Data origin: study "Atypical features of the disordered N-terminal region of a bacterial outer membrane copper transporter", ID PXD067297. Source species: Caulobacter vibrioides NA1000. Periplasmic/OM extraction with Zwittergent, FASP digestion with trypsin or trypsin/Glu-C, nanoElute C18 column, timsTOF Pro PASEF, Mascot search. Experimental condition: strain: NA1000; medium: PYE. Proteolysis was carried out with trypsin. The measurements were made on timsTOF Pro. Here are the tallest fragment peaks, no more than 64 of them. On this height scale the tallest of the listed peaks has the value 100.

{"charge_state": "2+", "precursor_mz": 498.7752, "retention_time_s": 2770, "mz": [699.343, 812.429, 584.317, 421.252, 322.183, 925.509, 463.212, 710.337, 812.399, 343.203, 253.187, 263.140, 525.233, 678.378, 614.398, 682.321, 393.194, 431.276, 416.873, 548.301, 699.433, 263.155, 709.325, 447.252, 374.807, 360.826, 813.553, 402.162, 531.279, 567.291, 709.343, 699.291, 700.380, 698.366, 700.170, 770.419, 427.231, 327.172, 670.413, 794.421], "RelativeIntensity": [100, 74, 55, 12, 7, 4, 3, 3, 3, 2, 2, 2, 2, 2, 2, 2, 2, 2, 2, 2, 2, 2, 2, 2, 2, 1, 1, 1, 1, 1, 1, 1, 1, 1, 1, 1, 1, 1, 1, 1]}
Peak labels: y2 +FR at 322.18 | y3 +V at 421.25 | y4 +Y at 584.32 | y5 +D at 699.34 | y6 +I at 812.43 | y7 +L at 925.51 | y4-NH3 at 567.29 | y5-NH3 at 682.32 | y6-H2O at 794.42 | internal YV at 263.14 | internal DYVF at 525.23
Sequence: ALIDYVFR
Est. probability: 99%
Other contenders: none found
PTMs: none
Elemental formula: C48H73N11O12
Theoretical neutral mass: 995.5440 Da
Bond coverage: 6 of 7
Protein match: Histidinol-phosphate aminotransferase 2 (hisC2, Q9A5B6)
Organism: Caulobacter vibrioides
Observed mass: 995.536 Da